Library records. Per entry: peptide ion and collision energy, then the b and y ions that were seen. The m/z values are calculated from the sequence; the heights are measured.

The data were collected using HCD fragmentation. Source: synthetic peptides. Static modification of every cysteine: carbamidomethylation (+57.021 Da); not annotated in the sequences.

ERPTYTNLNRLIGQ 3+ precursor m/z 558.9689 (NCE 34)
147.076 , 48 y1
204.098 , 91 y2
286.151 , 28 b2
317.182 , 6 y3
324.161 , 2 b5 2+
374.685 , 5 b6 2+
430.266 , 1 y4
431.706 , 2 b7 2+
484.251 , 21 b4
488.248 , 3 b8 2+
586.367 , 15 y5
623.320 , 100 b10 2+
647.315 , 30 b5
679.862 , 52 b11 2+
700.410 , 66 y6
736.404 , 39 b12 2+
748.362 , 13 b6
764.915 , 24 b13 2+
773.428 , 2 y13 2+
813.494 , 22 y7
862.405 , 31 b7
927.537 , 14 y8
975.489 , 3 b8
1028.585 , 3 y9
1089.532 , 2 b9

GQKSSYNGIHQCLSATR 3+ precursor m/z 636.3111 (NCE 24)
175.119 , 4 y1
186.087 , 13 b2
314.182 , 4 b3
401.214 , 4 b4
434.236 , 3 y4
486.738 , 13 y8 2+
488.246 , 3 b5
536.762 , 10 b10 2+
543.280 , 2 y9 2+
571.790 , 4 y10 2+
600.791 , 5 b11 2+
628.812 , 7 y11 2+
680.807 , 2 b12 2+
707.350 , 7 y6
710.344 , 8 y12 2+
753.860 , 25 y13 2+
797.376 , 100 y14 2+
816.383 , 3 b15 2+
835.409 , 11 y7
861.423 , 43 y15 2+
866.907 , 3 b16 2+
935.458 , 2 b9
972.468 , 6 y8
1072.517 , 2 b10

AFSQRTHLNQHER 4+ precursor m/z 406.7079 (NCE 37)
175.119 , 94 y1
219.113 , 12 b2
221.114 , 15 y3 2+
304.162 , 50 y2
342.165 , 8 y5 2+
398.707 , 7 y6 2+
414.709 , 2 b7 2+
440.229 , 3 y10 3+
441.220 , 70 y3
467.236 , 8 y7 2+
469.240 , 23 y11 3+
517.760 , 3 y8 2+
518.262 , 4 y12 3+
528.273 , 1 b9 2+
569.279 , 51 y4
592.302 , 11 b10 2+
595.810 , 8 y9 2+
659.840 , 11 y10 2+
683.322 , 100 y5
691.352 , 2 b6
703.356 , 32 y11 2+
796.406 , 32 y6
933.465 , 6 y7
1034.513 , 4 y8

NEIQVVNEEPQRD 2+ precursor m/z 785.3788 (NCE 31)
244.093 , 100 b2
290.146 , 5 y2
357.177 , 60 b3
418.204 , 4 y3
485.235 , 25 b4
515.257 , 60 y4
584.304 , 23 b5
607.294 , 3 y10 2+
644.300 , 24 y5
683.372 , 5 b6
773.342 , 19 y6
887.385 , 61 y7
986.454 , 79 y8
1085.522 , 54 y9
1213.581 , 53 y10
1326.665 , 14 y11

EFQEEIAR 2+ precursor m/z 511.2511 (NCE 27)
175.119 , 19 y1
246.156 , 55 y2
277.118 , 10 b2
359.240 , 46 y3
373.196 , 16 y6 2+
446.730 , 10 y7 2+
488.283 , 52 y4
617.325 , 100 y5
745.384 , 55 y6

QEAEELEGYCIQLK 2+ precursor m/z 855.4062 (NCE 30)
147.113 , 14 y1
258.108 , 39 b2
260.197 , 23 y2
329.146 , 23 b3
388.255 , 26 y3
458.188 , 11 b4
501.340 , 17 y4
587.231 , 11 b5
661.370 , 32 y5
700.315 , 6 b6
824.433 , 17 y6
829.357 , 5 b7
881.455 , 100 y7
1010.498 , 89 y8
1123.582 , 56 y9
1252.624 , 35 y10
1322.557 , 2 b11
1381.667 , 22 y11
1452.704 , 29 y12

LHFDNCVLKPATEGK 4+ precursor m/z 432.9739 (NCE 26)
147.113 , 8 y1
204.134 , 11 y2
251.150 , 19 b2
301.661 , 8 y6 2+
314.148 , 15 b5 2+
333.177 , 6 y3
365.708 , 10 y7 2+
368.202 , 4 y10 3+
394.163 , 6 b6 2+
398.219 , 4 b3
422.250 , 18 y8 2+
434.225 , 11 y4
471.785 , 19 y9 2+
505.262 , 5 y5
513.246 , 12 b4
551.800 , 7 y10 2+
602.314 , 100 y6
627.289 , 18 b5
730.409 , 8 y7
787.319 , 16 b6
886.388 , 4 b7

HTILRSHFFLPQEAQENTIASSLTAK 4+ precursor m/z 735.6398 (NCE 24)
147.113 , 6 y1
319.198 , 6 y3
493.274 , 12 b12 3+
519.314 , 6 y5
536.288 , 31 b13 3+
559.967 , 19 b14 3+
570.309 , 12 b9 2+
602.653 , 25 b15 3+
606.346 , 31 y6
626.851 , 44 b10 2+
645.667 , 25 b16 3+
677.383 , 100 y7
683.682 , 12 b17 3+
717.364 , 81 b18 3+
731.873 , 56 y14 2+
739.407 , 19 b12 2+
790.467 , 44 y8
803.928 , 31 b13 2+
839.447 , 38 b14 2+
891.515 , 19 y9
903.476 , 25 b15 2+
967.997 , 12 b16 2+
1005.557 , 19 y10
1025.019 , 12 b17 2+
1075.542 , 6 b18 2+
1116.568 , 6 y20 2+
1134.600 , 19 y11
1252.695 , 6 b10

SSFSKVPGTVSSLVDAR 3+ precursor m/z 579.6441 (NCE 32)
175.071 , 15 b2
175.119 , 8 y1
246.156 , 65 y2
287.171 , 2 y5 2+
322.140 , 2 b3
361.183 , 19 y3
374.203 , 1 y7 2+
409.172 , 5 b4
423.738 , 2 y8 2+
446.232 , 5 b9 2+
460.251 , 47 y4
495.766 , 3 b10 2+
537.267 , 6 b5
551.299 , 6 y11 2+
573.336 , 31 y5
636.335 , 32 b6
660.367 , 46 y6
708.396 , 3 y14 2+
733.388 , 2 b7
747.400 , 100 y7
781.930 , 2 y15 2+
790.409 , 6 b8
825.446 , 3 y16 2+
846.468 , 8 y8
891.457 , 37 b9
947.516 , 3 y9
990.525 , 6 b10
1004.537 , 4 y10
1101.590 , 18 y11
1164.589 , 1 b12

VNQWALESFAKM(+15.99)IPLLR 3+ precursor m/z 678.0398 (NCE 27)
175.119 , 4 y1
214.119 , 32 b2
249.674 , 1 y4 2+
342.177 , 26 b3
443.781 , 3 y7 2+
479.299 , 3 y8 2+
498.340 , 29 y4
528.257 , 6 b4
552.834 , 2 y9 2+
596.350 , 13 y10 2+
599.294 , 3 b5
611.424 , 6 y5
660.871 , 20 y11 2+
712.378 , 1 b6
717.413 , 37 y12 2+
752.931 , 100 y13 2+
758.459 , 7 y6
845.971 , 92 y14 2+
886.554 , 3 y7
910.000 , 52 y15 2+
957.591 , 4 y8
967.022 , 19 y16 2+
1191.692 , 3 y10
1320.734 , 2 y11